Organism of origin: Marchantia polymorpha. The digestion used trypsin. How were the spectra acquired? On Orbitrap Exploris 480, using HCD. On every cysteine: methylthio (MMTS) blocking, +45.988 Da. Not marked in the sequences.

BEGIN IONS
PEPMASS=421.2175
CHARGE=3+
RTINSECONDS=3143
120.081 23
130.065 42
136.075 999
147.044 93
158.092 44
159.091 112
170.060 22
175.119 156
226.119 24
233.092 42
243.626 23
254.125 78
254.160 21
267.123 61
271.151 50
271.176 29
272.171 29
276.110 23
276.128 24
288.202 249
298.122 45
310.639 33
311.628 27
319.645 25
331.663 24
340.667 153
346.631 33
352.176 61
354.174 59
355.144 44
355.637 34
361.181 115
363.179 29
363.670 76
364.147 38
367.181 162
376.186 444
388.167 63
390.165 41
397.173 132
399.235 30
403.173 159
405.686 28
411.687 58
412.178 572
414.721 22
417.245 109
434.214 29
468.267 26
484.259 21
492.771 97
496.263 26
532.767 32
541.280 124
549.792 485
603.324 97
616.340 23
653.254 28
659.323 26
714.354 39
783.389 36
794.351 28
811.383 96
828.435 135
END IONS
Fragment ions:
- 136.075: imm Y
- 158.092: y1-NH3
- 159.091: imm W
- 175.119: y1
- 226.119: internal PQ
- 254.160: internal RP
- 271.151: internal NR
- 271.176: y2-NH3
- 288.202: y2
- 399.235: y3-H2O
- 414.721: y6^2
- 417.245: y3
- 434.214: b3
- 484.259: y7-NH3^2
- 492.771: y7^2
- 496.263: internal NRPQ
- 541.280: y8-NH3^2
- 549.792: y8^2
- 603.324: y4
- 659.323: b5
- 714.354: y5-NH3
- 828.435: y6
Leading candidate: YNRPQWEIR
Confidence: confident, 99%
Lower-ranked matches: none found
Calculated mass: 1260.6364 Da
Precursor error: -4.5 ppm
Intensity explained: 48%
Order not shown by the fragments: P4-Q5